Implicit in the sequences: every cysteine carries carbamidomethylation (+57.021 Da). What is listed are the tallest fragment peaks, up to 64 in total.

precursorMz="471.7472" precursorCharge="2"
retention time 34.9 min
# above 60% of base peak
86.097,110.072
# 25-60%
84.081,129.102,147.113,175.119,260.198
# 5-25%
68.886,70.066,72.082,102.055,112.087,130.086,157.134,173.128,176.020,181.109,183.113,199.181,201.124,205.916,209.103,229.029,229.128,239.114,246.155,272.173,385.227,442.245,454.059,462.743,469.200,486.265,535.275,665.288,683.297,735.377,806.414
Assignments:
147.113	y(1) +K
260.198	y(2) +L
239.114	b(2) +HT
469.200	b(4) +ET
683.297	b(6) +VD
129.102	y(1)-H2O
130.086	y(1)-NH3
665.288	b(6)-H2O
462.743	prec-H2O++
173.128	internal TV-CO
183.113	internal TV-H2O
201.124	internal TV
72.082	V immonium
84.081	K-NH3 immonium
86.097	L/I immonium
102.055	E immonium
110.072	H immonium
Hits:
#1 HTETVDLK, probability 95%
Molecular formula: C40H67N11O15
Precursor error: -2.1 ppm
Intensity explained: 68%
Bonds covered: 4 of 7
Protein: Elongation factor 4 (lepA, Q9I5G8)
Neutral mass: 941.480 Da
Residues whose order the peaks leave open: H1-T2, E3-T4, V5-D6

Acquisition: The origin of the sample is Pseudomonas aeruginosa PAO1. Experimental condition: strain: PAO1; material: cell lysate; medium: iron-starvation medium. The protease used was trypsin. Analysis was carried out on Q Exactive.